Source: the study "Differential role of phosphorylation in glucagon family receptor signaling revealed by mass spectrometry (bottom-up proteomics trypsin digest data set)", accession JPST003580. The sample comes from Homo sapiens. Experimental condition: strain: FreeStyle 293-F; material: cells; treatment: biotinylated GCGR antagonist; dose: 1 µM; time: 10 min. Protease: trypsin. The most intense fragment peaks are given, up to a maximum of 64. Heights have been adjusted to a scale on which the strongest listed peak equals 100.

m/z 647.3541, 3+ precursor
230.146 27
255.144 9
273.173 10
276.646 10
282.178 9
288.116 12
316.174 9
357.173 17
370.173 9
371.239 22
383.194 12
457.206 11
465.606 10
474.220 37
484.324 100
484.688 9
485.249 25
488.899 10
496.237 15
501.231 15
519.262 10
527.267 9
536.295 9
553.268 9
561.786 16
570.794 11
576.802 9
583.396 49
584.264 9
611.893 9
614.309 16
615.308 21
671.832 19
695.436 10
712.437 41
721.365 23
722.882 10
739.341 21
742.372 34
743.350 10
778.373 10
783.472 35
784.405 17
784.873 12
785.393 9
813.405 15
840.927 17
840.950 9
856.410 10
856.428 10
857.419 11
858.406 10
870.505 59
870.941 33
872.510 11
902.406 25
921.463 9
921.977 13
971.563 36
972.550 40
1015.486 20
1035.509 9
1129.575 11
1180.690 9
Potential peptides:
1. [Carbamidomethyl]-TVNELQNLTSAEVIVPR - 0.65
Observed mass: 1939.040 Da
Assigned peaks: [(230.146, "a2"), (255.144, "y2-NH3"), (288.116, "internal SAE"), (371.239, "y3"), (484.324, "y4"), (501.231, "b4"), (583.396, "y5"), (614.309, "b5"), (712.437, "y6"), (742.372, "b6"), (783.472, "y7"), (856.410, "b7"), (857.419, "b7 M+1"), (870.505, "y8"), (971.563, "y9")]